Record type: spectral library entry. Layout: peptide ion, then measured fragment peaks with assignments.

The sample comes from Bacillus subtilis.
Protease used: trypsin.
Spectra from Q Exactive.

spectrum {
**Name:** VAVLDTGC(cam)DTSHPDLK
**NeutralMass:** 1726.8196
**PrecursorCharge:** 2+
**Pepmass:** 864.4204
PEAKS
102.055: 13.89 | 129.102: 15.59 = y1-H2O | 130.086: 12.85 = y1-NH3 | 136.075: 46.78 | 143.117: 19.49 = a2 | 147.111: 6.90 = y1 | 155.081: 15.32 | 171.098: 5.74 | 171.112: 100.00 = b2 | 173.092: 28.83 |
175.118: 12.26 | 183.075: 37.52 | 185.163: 19.95 | 186.086: 7.18 | 201.085: 31.91 | 213.158: 6.49 | 225.159: 27.81 | 250.117: 37.13 | 260.197: 53.12 = y2 | 270.178: 86.13 = b3 |
276.165: 12.44 | 278.112: 17.91 | 297.116: 73.10 | 315.127: 37.67 | 328.185: 19.02 = internal-VLD | 390.209: 29.71 | 393.136: 7.21 | 399.225: 12.84 = internal-AVLD | 432.188: 16.61 | 450.194: 13.12 |
460.179: 16.04 | 472.279: 75.68 = y4 | 519.249: 21.28 | 609.327: 13.23 = y5 | 615.769: 16.33 = y11 2+ | 616.262: 11.21 | 620.303: 62.45 | 665.315: 5.62 | 673.281: 14.36 = y12 2+ | 716.139: 12.02 |
720.357: 5.64 | 720.486: 6.56 | 728.383: 5.54 | 729.827: 22.35 = y13 2+ | 737.360: 7.06 | 738.710: 9.58 | 738.843: 11.23 | 739.148: 10.91 | 743.552: 6.88 | 746.329: 7.31 |
750.037: 5.93 | 752.263: 6.18 | 752.929: 11.78 | 759.279: 5.71 | 759.974: 5.49 | 764.345: 6.26 | 772.549: 5.47 | 779.356: 19.01 = y14 2+ | 783.359: 66.26 | 784.358: 74.41 |
786.358: 6.47 | 786.818: 10.89 | 794.048: 5.96 | 797.413: 15.42 = y7 | 804.573: 16.21 | 804.963: 5.49 | 805.223: 5.65 | 807.025: 6.26 | 813.259: 7.17 | 816.901: 11.95 |
855.395: 6.02 = parent-H2O 2+ | 860.137: 5.91 | 912.443: 11.74 = y8 | 930.426: 27.15 | 931.436: 43.85 = b9 | 1017.459: 25.59 | 1018.469: 58.20 | 1072.440: 16.91 | 1116.459: 6.72 | 1129.495: 46.51 = y10 |
1130.461: 19.36 | 1132.485: 20.36 | 1133.501: 61.04 | 1134.490: 32.40 | 1199.444: 6.77 | 1230.549: 66.85 = y11 | 1231.530: 29.30 | 1232.501: 14.03 | 1247.511: 33.50 | 1248.514: 79.49 |
1249.516: 80.81 | 1256.529: 6.49 | 1327.508: 5.73 | 1345.551: 67.04 = y12 | 1346.589: 37.67 | 1347.552: 13.49 | 1411.558: 30.86 | 1412.565: 36.74 | 1458.636: 30.27 = y13 | 1468.600: 13.06
}
Assignment confidence: high

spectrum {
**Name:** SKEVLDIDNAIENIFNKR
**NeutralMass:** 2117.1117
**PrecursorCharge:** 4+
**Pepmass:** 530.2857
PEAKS
113.763: 6.69 | 120.081: 7.64 = imm F | 123.080: 25.76 | 129.102: 48.19 | 157.133: 15.89 = internal-AI-CO | 158.092: 7.40 = y1-NH3 | 169.086: 10.25 | 175.118: 11.74 = y1 | 185.130: 7.43 = internal-AI | 186.087: 7.20 = internal-NA |
201.123: 36.50 = internal-EV-CO | 216.132: 25.59 = b2 | 227.646: 7.68 | 229.116: 50.68 = internal-EV | 230.077: 39.82 = internal-DN | 243.130: 11.83 | 263.408: 6.25 | 265.169: 9.44 | 299.172: 7.48 = internal-NAI | 301.115: 23.83 = internal-DNA |
310.062: 9.56 | 327.167: 9.72 = b3-H2O | 342.199: 7.96 = internal-EVL | 345.172: 27.76 = b3 | 369.173: 12.50 | 376.202: 7.21 | 396.230: 9.61 = y6 2+ | 397.167: 7.79 | 401.925: 6.87 | 417.254: 12.27 = y3 |
444.247: 43.43 = b4 | 451.748: 25.49 = y7-H2O 2+ | 457.226: 14.40 = internal-EVLD | 460.752: 35.35 = y7 2+ | 460.949: 14.62 | 467.236: 7.06 | 476.995: 11.32 | 478.958: 12.20 | 495.011: 8.48 | 517.288: 68.36 = y8 2+ |
552.811: 36.62 = y9 2+ | 553.304: 27.88 | 557.326: 15.01 = b5 | 559.266: 7.18 | 564.321: 60.74 = y4 | 573.273: 7.18 | 605.211: 6.56 | 609.827: 41.72 = y10 2+ | 654.336: 9.27 = b6-H2O | 658.836: 25.73 = y11-NH3 2+ |
667.344: 46.46 = y11 2+ | 668.338: 13.23 | 672.358: 100.00 = b6 | 672.835: 10.21 | 673.348: 31.45 | 677.410: 15.32 = y5 | 720.431: 8.04 | 785.439: 10.14 = b7 | 791.449: 63.38 = y6 | 792.438: 12.12 |
903.464: 9.22 = y7-NH3 | 920.500: 75.83 = y7 | 921.479: 46.58 | 1033.586: 13.22 = y8 | 1034.596: 13.92 = y8 isotope | 1631.943: 8.42
}
Assignment confidence: high

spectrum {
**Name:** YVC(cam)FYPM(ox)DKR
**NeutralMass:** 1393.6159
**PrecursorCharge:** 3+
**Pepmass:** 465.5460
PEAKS
101.070: 2.29 | 102.055: 8.04 | 110.072: 3.35 | 117.102: 2.75 | 120.081: 25.42 = imm F | 129.102: 34.79 | 130.086: 9.03 | 133.043: 9.05 = imm C(cam) | 136.075: 100.00 = imm Y | 143.117: 9.07 |
147.113: 16.28 | 157.133: 2.35 | 166.086: 2.82 | 171.112: 17.86 | 175.118: 20.90 = y1 | 178.052: 3.24 | 181.097: 3.03 | 183.113: 2.49 | 183.148: 16.75 | 185.127: 3.92 |
185.165: 9.69 | 186.123: 2.90 | 187.071: 2.71 | 187.141: 2.80 | 195.014: 3.08 | 197.128: 2.56 | 199.107: 10.30 | 201.123: 10.52 | 204.133: 10.30 | 207.111: 2.73 |
210.023: 3.97 | 211.145: 9.83 | 217.097: 3.82 | 224.066: 2.70 | 235.144: 43.33 = a2 | 249.159: 3.79 | 251.065: 17.44 | 252.072: 3.59 | 258.144: 3.09 | 263.141: 4.58 = b2 |
277.117: 2.91 | 280.112: 28.59 | 283.142: 8.88 = y4 2+ | 299.663: 2.29 = y5-CH4SO 2+ | 300.151: 3.60 | 303.213: 16.55 = y2 | 308.104: 18.97 | 309.112: 2.32 | 322.189: 2.88 | 331.664: 10.41 = y5 2+ |
355.070: 3.25 | 357.655: 2.51 | 360.021: 2.30 | 360.125: 2.60 | 361.028: 9.83 | 362.028: 17.41 | 371.852: 3.29 | 376.181: 2.33 | 402.200: 2.33 | 413.193: 2.47 = y6 2+ |
423.162: 3.16 = b3 | 431.082: 3.82 | 432.085: 15.61 | 435.271: 15.26 | 438.225: 2.84 | 444.230: 4.03 | 444.558: 3.64 | 448.118: 3.50 | 471.170: 2.71 | 486.727: 2.48 = y7 2+ |
489.263: 3.72 | 498.234: 2.54 | 534.337: 8.26 | 534.748: 3.76 = y8-CH4SO 2+ | 539.304: 2.35 | 566.742: 2.39 = y8 2+ | 567.254: 2.38 | 584.288: 2.62 | 593.300: 9.22 | 598.325: 17.08 = y5-CH4SO |
599.336: 3.56 | 600.326: 3.45 | 618.300: 3.66 | 619.249: 2.42 | 652.387: 3.59 | 662.332: 27.78 = y5 | 664.324: 3.32 | 714.308: 8.33 | 718.327: 11.77 | 731.396: 15.84 |
732.391: 8.34 | 742.324: 2.91 | 748.404: 2.33 | 761.388: 11.56 = y6-CH4SO | 816.370: 8.45 | 825.383: 8.69 = y6 | 831.422: 8.79 | 832.427: 19.43 | 861.336: 2.42 | 908.457: 2.65 = y7-CH4SO
}
Assignment confidence: high

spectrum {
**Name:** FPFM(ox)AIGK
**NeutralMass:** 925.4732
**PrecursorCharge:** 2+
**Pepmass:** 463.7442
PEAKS
101.060: 2.71 | 102.055: 1.95 | 103.054: 1.41 | 109.024: 1.34 | 110.072: 1.72 | 114.056: 1.31 | 115.076: 1.97 | 120.081: 96.92 = imm F | 120.090: 2.49 | 126.141: 1.29 |
128.621: 1.62 | 129.102: 23.30 = y1-H2O | 130.086: 8.77 = y1-NH3 | 131.069: 1.38 | 136.075: 9.42 | 139.075: 1.53 | 142.122: 1.29 | 147.113: 13.31 = y1 | 149.044: 2.46 | 153.054: 1.96 |
157.133: 1.52 | 159.190: 1.37 | 167.044: 1.26 | 167.055: 18.84 | 168.054: 7.09 | 169.053: 1.90 | 169.086: 7.31 | 171.113: 1.68 | 173.126: 1.50 | 175.118: 2.13 |
178.052: 5.13 | 183.101: 1.84 | 185.166: 3.32 | 186.123: 6.26 = y2-H2O | 187.144: 2.86 | 201.121: 2.20 | 203.138: 5.46 | 204.133: 21.01 = y2 | 210.026: 8.22 | 217.134: 27.27 = a2 |
223.062: 12.96 | 225.043: 5.24 | 226.039: 1.27 | 226.630: 1.33 | 233.163: 8.21 | 245.128: 15.52 = b2 | 257.159: 1.60 | 261.160: 5.74 | 263.137: 3.15 | 299.059: 5.07 |
301.031: 1.46 | 317.217: 2.96 = y3 | 325.668: 1.98 | 341.019: 2.49 | 342.019: 5.61 | 343.017: 2.18 | 355.071: 1.79 | 358.208: 28.44 = y7-CH4SO 2+ | 359.026: 50.63 | 360.028: 100.00 |
361.022: 57.76 | 366.151: 2.91 | 370.855: 1.85 | 388.251: 9.34 = y4 | 390.211: 81.84 = y7 2+ | 390.261: 1.87 | 392.162: 2.94 = internal-PFM(ox) | 426.685: 1.88 | 429.086: 9.22 | 430.091: 42.77 |
431.084: 30.86 | 431.746: 2.11 = parent-CH4SO 2+ | 432.248: 2.24 = parent-CH4SO 2+ isotope | 447.112: 1.51 | 451.230: 2.71 | 471.296: 6.77 | 480.953: 2.38 | 512.291: 2.26 | 521.555: 1.69 | 531.293: 1.91 |
535.285: 10.17 = y5 | 576.280: 3.09 = internal-PFM(ox)AI | 618.358: 16.83 = y6-CH4SO | 619.351: 2.51 | 633.312: 1.45 | 682.357: 27.17 = y6 | 715.421: 11.47 | 715.541: 1.46 | 779.402: 19.20 = y7
}
Assignment confidence: high

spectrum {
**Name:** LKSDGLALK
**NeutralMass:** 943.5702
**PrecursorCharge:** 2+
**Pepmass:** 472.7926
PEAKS
102.055: 1.13 | 110.072: 8.52 | 120.081: 3.16 | 129.102: 100.00 = y1-H2O | 130.086: 8.91 = y1-NH3 | 136.075: 9.75 | 139.020: 2.36 | 143.117: 1.04 | 147.111: 12.36 = y1 | 157.031: 1.27 |
175.118: 5.44 | 178.052: 20.03 | 200.140: 2.18 | 201.121: 1.03 | 204.949: 3.54 | 207.112: 14.47 | 220.925: 2.14 | 222.960: 1.21 | 225.158: 1.32 = b2-NH3 | 235.107: 2.27 |
235.936: 1.41 | 242.148: 2.40 = internal-GLA | 242.184: 8.17 = b2 | 246.940: 3.52 | 247.948: 2.28 | 253.093: 3.76 | 258.144: 1.33 | 260.197: 6.59 = y2 | 262.151: 2.26 | 262.934: 1.06 |
263.944: 2.92 | 292.948: 1.18 | 296.922: 1.10 | 307.971: 2.15 | 329.192: 3.86 | 331.231: 4.04 = y3 | 338.932: 3.65 | 373.169: 1.19 = internal-SDGL | 407.735: 3.86 = y8-NH3 2+ | 416.248: 13.67 = y8 2+ |
425.209: 2.15 | 426.200: 2.14 | 444.200: 5.31 | 455.276: 1.17 | 463.788: 2.18 = parent-H2O 2+ | 501.339: 6.33 = y5 | 529.301: 2.11 | 538.296: 2.37 | 545.270: 2.35 | 546.262: 1.00 |
557.289: 1.37 | 616.365: 3.18 = y6 | 669.290: 1.01 | 685.394: 5.63 = b7 | 692.406: 2.96 | 703.391: 46.53 = y7 | 704.403: 14.27 | 705.392: 2.20 | 708.334: 3.17 | 709.318: 3.26 |
710.343: 7.86 | 807.446: 5.04 | 831.499: 7.72 = y8
}
Assignment confidence: high